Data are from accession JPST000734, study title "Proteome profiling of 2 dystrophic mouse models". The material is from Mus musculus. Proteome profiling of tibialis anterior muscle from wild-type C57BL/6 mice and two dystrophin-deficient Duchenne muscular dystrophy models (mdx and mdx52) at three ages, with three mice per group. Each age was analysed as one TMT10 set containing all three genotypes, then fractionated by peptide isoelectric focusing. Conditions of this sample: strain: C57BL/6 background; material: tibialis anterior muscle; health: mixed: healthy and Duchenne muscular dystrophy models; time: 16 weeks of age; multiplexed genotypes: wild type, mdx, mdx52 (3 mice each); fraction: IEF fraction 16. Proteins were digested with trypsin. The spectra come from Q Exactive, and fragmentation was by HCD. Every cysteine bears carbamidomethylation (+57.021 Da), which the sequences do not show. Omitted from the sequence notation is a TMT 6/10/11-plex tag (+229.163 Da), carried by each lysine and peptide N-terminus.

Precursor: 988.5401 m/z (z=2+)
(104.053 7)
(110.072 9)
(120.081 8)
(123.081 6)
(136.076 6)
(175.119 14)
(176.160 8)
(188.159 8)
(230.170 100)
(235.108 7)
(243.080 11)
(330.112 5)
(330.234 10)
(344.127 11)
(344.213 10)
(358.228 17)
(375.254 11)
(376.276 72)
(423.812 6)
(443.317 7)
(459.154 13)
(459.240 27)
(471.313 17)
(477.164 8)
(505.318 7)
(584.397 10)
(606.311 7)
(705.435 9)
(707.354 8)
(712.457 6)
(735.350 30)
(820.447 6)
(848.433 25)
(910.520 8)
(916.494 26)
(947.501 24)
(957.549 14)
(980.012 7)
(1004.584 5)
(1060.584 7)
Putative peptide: NDFEIVLPENAEK - 0.99
Modifications: only the fixed ones; Theoretical neutral mass: 1975.0668 Da; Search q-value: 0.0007; Measured neutral mass: 1975.066 Da
Peak annotations: whole tag (230.17); y1 (376.28); b4 (735.35); b2 (459.24); y6 (916.49); b5 (848.43); b6 (947.50); b1 (344.21); imm(F) (120.08); a4 (707.35); y2 (505.32); b3 (606.31); b7 (1060.58)